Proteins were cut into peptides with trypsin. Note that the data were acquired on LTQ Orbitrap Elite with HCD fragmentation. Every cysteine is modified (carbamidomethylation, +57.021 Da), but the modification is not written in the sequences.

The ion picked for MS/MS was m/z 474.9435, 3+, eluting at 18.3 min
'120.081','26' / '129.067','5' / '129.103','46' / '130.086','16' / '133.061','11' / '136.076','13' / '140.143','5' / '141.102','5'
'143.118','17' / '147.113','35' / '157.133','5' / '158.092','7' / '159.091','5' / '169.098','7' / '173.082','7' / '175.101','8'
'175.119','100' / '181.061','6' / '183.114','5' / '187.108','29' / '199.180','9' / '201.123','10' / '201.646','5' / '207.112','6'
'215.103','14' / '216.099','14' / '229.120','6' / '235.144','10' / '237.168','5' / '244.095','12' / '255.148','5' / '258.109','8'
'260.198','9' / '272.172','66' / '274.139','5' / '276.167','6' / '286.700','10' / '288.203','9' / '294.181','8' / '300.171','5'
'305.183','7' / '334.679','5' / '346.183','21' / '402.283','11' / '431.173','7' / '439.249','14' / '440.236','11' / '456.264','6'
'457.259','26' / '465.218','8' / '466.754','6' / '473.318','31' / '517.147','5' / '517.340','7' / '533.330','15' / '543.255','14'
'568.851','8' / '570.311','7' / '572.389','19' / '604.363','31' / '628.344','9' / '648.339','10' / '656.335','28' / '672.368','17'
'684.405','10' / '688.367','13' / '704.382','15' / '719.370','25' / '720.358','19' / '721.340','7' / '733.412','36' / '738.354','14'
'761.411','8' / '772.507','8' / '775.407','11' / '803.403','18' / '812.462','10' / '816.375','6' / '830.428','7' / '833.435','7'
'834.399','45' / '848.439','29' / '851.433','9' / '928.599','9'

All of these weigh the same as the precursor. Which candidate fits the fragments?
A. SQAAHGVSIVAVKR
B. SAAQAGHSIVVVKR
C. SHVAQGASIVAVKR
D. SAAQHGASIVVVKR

Option: A; peptide: SQAAHGVSIVAVKR.

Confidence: 99%
Peak assignments:
158.092  y1-NH3+
175.119  y1+
201.646  y3++
216.099  b2+
237.168  y4++
286.700  y5++
402.283  y3+
466.754  b10-H2O++
473.318  y4+
533.330  y10++
568.851  y11++
572.389  y5+
604.363  y12++
721.340  b8-NH3+
738.354  b8+
772.507  y7+
833.435  b9-H2O+
834.399  b9-NH3+
851.433  b9+
928.599  y9+